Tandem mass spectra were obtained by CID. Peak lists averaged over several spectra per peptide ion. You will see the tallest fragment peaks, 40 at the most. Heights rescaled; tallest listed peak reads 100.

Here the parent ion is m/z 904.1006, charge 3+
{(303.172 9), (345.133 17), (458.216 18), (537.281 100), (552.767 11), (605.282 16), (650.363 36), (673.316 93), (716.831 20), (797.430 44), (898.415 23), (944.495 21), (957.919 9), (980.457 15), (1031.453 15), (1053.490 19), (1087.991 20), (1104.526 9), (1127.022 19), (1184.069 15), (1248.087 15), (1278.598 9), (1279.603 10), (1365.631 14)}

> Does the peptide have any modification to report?
Yes, the peptide bears carbamidomethylation on C15.

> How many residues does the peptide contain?
Its length is 23 residues.

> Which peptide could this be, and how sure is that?
SQELFFFHELSPGSC(cam)FFLPHGAR
Estimated probability: 0.99

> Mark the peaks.
303.172 -> y3 | 345.133 -> b3 | 458.216 -> b4 | 537.281 -> y5 | 552.767 -> y9 2+ | 605.282 -> b5 | 650.363 -> y6 | 673.316 -> y12 2+ | 716.831 -> y13 2+ | 797.430 -> y7 | 898.415 -> parent-NH3 3+ | 944.495 -> y8 | 1053.490 -> y18 2+ | 1104.526 -> y9 | 1127.022 -> y19 2+ | 1248.087 -> y21 2+ | 1278.598 -> b10 | 1279.603 -> b10 isotope | 1365.631 -> b11

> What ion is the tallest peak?
That's y5 at m/z 537.281, in other words the last 5 residues (PHGAR), charge 1+.

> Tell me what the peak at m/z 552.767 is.
m/z 552.767 is y9 2+: the last 9 residues (CFFLPHGAR), charge 2+.

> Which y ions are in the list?
y3, y5, y6, y7, y8, y9, y12, y13, y18, y19 and y21.